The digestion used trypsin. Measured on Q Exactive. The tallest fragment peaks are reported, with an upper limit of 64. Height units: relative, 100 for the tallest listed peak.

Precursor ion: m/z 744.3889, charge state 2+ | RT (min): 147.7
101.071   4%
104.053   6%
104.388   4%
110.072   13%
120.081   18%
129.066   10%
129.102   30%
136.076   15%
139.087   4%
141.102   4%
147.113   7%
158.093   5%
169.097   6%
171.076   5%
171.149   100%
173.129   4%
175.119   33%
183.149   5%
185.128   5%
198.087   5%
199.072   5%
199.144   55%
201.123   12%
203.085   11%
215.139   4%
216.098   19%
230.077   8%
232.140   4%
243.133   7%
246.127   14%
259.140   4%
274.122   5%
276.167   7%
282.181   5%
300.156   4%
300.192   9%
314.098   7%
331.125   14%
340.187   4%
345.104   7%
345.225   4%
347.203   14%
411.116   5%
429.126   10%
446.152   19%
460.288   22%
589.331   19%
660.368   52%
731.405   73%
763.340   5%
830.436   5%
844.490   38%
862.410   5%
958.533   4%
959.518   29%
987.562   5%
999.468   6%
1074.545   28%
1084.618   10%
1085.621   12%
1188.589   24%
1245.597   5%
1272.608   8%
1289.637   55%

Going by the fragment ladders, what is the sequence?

The precursor, m/z 744.3889 with charge state 2+, has neutral mass 1486.763 Da.

y ions in order from the C-terminus, measured from water plus a proton (19.018):
y1 175.119: +156.101 = R
y2 276.167: +101.048 = T
y3 347.203: +71.036 = A
y4 460.288: +113.085 = L/I
y5 589.331: +129.043 = E
y6 660.368: +71.037 = A
y7 731.405: +71.037 = A
y8 844.490: +113.085 = L/I
y9 959.518: +115.028 = D
y10 1074.545: +115.027 = D
y11 1188.589: +114.044 = N
y12 1289.637: +101.048 = T
The last y ion falls 198.13 short of MH+, which corresponds to tentatively V + V

Starting from a proton (1.007), the b series reads from the N-terminus:
b2 199.144: +198.137 = tentatively V + V
b3 300.192: +101.048 = T

What the steps support is <gap 198.137>TNDDLAAELATR; they leave the rest open. L stands for leucine or isoleucine, which have the same mass.

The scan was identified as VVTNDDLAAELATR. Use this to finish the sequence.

VV accounts for the 198.137 gap (calc. 198.137).
The peptide's calculated mass is 1486.763 Da.

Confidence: 99%
Interpreted peaks: a2 171.149, y7 731.405, b2 199.144, y12 1289.637, y6 660.368, y8 844.490, y1 175.119, y9 959.518, y10 1074.545, y11 1188.589, y4 460.288, y5 589.331, int TNDD 446.152, int TN 216.098, y3 347.203, int TND 331.125, int VT 201.123, b3 300.192, y12-NH3 1272.608, int ND 230.077, int NDD 345.104, y2 276.167, int EL 243.133, int TN-H2O 198.087, b3-H2O 282.181, int LA 185.128, y1-NH3 158.093, int DLA 300.156, int VT-CO 173.129, int EL-CO 215.139, y2-NH3 259.140